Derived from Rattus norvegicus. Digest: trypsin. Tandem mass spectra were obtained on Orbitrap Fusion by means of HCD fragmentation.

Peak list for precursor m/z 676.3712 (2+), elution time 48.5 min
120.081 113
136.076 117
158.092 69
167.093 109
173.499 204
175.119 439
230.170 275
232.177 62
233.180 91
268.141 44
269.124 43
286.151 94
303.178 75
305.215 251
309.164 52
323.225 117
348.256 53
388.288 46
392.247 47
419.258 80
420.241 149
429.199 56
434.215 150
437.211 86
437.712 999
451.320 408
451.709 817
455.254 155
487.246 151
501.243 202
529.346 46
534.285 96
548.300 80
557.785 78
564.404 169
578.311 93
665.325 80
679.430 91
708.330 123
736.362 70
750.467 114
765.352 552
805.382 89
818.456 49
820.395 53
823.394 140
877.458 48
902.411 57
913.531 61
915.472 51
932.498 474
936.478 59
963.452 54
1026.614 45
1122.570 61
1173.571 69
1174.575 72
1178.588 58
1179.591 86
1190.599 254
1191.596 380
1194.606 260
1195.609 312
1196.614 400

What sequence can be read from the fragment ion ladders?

Precursor m/z 676.3712, charge 2+, neutral mass 1350.728 Da.

y series, C-terminal residue first, counted from water plus a proton (19.018):
y1 175.119: +156.101 = R
y2 303.178: +128.059 = Q
y4 529.346: +226.168 = a gap consistent with L/I + L/I
y(n) 818.456: +289.110 = an open gap
y(n) 932.498: +114.042 = N
The gap from the last y ion to the whole peptide (MH+) is 419.24, which corresponds to D with the terminal +304.21

Series: b; read from: N-terminus; start: a proton (1.007):
b1 420.241: +419.234 = D with the terminal +304.21
b2 534.285: +114.044 = N
b3 665.325: +131.040 = M
b4 736.362: +71.037 = A
b5 823.394: +87.032 = S
b6 936.478: +113.084 = L/I
Interval from the last b ion to the full peptide (MH+ less H2O): 397.25 = an open gap

From b 936.478, y 303.178 and the neutral mass: 113.09 = L/I

It matches (tmtpro)-DNMASLIQR, which is 1350.725 Da by calculation. The mass differences alone cannot distinguish L from I.

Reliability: secure
Labelled peaks:
932.498: y8
175.119: y1
305.215: cleaved tag
420.241: b1
823.394: b5
534.285: b2
286.151: y2-NH3
805.382: b5-H2O
665.325: b3
303.178: y2
736.362: b4
158.092: y1-NH3
936.478: b6
915.472: y8-NH3
818.456: y7
392.247: a1
529.346: y4